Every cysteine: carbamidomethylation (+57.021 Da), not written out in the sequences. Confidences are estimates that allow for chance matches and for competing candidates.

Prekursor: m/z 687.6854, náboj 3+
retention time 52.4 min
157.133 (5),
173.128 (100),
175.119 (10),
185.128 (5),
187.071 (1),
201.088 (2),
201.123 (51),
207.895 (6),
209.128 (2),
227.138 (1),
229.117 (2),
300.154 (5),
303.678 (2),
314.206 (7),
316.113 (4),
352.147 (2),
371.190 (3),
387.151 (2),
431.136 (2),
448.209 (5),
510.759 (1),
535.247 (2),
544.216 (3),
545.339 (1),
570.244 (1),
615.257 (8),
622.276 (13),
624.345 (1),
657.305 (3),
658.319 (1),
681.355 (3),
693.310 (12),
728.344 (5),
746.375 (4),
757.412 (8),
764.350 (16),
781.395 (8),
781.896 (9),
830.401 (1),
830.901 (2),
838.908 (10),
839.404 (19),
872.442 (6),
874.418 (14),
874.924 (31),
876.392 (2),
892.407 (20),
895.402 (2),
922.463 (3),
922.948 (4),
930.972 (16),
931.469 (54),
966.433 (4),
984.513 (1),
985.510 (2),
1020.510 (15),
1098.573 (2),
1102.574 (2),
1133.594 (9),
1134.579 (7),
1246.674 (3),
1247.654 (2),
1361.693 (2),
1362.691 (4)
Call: TVLADAEDLLKQAASSTGDR (confidence 99%)
Molecular formula: C85H145N25O34 | Explained intensity: 69% | Backbone bonds with an ion: 15 of 19 | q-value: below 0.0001 | Order not shown by the fragments: T1-V2, A6-E7, T17-D19
Annotated peaks: 157.133 (internal LA-CO); 173.128 (a2); 175.119 (y1); 185.128 (internal LA); 187.071 (internal AD); 201.088 (internal AE); 201.123 (b2); 229.117 (internal DL); 300.154 (internal LAD); 314.206 (b3); 316.113 (internal DAE); 371.190 (internal LADA); 387.151 (internal ADAE); 448.209 (y4); 510.759 (y10++); 535.247 (y5); 622.276 (y6); 681.355 (y13++); 693.310 (y7); 764.350 (y8); 781.395 (y15++); 781.896 (y15++ isotope); 830.401 (y16-NH3++); 830.901 (y16-NH3++ isotope); 838.908 (y16++); 839.404 (y16++ isotope); 874.418 (y17++); 892.407 (y9); 922.463 (y18-NH3++); 930.972 (y18++); 1020.510 (y10); 1133.594 (y11); 1246.674 (y12); 1361.693 (y13)

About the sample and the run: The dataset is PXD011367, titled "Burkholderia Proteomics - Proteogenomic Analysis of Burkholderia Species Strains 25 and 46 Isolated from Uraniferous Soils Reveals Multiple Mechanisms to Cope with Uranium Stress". The sample is from Burkholderia sp. H5.7(2011). Digestion was done with trypsin. The instrument was Q Exactive.